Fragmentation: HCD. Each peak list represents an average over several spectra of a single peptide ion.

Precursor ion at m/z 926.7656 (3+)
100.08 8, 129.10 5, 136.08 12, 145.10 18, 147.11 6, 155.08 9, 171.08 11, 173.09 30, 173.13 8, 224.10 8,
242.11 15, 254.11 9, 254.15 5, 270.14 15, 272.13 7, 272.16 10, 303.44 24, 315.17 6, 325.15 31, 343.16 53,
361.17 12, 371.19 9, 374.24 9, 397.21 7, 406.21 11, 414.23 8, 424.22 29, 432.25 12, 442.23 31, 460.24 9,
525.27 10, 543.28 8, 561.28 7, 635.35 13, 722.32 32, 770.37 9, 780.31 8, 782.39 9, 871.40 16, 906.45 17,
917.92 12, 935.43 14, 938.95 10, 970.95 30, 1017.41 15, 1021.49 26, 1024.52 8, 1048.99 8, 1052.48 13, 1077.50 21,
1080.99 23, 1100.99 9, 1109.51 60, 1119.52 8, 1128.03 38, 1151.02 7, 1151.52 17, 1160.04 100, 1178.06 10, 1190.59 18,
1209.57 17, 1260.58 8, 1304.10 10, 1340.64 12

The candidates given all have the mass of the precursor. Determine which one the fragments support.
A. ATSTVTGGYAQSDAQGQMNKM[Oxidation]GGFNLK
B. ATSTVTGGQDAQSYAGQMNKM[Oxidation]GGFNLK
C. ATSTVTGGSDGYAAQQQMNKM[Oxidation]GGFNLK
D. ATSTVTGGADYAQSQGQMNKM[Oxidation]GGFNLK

Final answer: A, ATSTVTGGYAQSDAQGQMNKM[Oxidation]GGFNLK.

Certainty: almost certain
Peak labels: 1160.04 y(22)^2, 1109.51 y(21)^2, 343.16 b(4)-H2O, 1128.03 y(22)-CH4SO^2, 442.23 b(5)-H2O, 970.95 y(18)^2, 173.09 b(2), 1080.99 y(20)^2, 1077.50 y(21)-CH4SO^2, 145.10 a(2), 1209.57 y(23)^2, 1151.52 y(22)-NH3^2, 871.40 y(16)^2, 242.11 b(3)-H2O, 935.43 y(17)^2, 1052.48 y(19)^2, 635.35 y(6), 1340.64 y(12), 136.08 immonium Y, 361.17 b(4), 432.25 a(5), 938.95 y(18)-CH4SO^2, 1100.99 b(22)^2, 155.08 b(2)-H2O, 460.24 b(5), 782.39 y(7), 770.37 y(14)^2, 374.24 y(3), 1048.99 y(20)-CH4SO^2, 543.28 b(6)-H2O, 1024.52 y(9), 1151.02 y(22)-H2O^2, 561.28 b(6), 315.17 VTGG internal, 147.11 y(1), 129.10 y(1)-H2O